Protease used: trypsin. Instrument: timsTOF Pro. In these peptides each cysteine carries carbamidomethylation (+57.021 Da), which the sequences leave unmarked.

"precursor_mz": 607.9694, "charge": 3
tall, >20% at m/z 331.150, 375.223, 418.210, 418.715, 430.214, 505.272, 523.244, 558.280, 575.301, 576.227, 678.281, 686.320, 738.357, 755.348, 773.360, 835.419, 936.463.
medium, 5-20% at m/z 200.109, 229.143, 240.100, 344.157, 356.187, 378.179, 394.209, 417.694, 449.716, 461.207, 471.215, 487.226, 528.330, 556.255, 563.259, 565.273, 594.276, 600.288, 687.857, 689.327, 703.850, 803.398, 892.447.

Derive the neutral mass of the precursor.
1820.886 Da, found by subtracting 1.00728 from the m/z and multiplying the difference by 3.

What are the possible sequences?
{"AQMVQQSLTPYAEDLK": "99%"}

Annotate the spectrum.
y3+ (375.22) | y5+ (575.30) | y6+ (738.36) | y7+ (835.42) | y7++ (418.21) | y8+ (936.46) | b3+ (331.15) | b4+ (430.21) | b5+ (558.28) | b6+ (686.32) | b7+ (773.36) | y12-H2O++ (687.86) | y14-NH3++ (803.40) | b7-H2O+ (755.35) | internal QQS (344.16) | internal PYAED (576.23)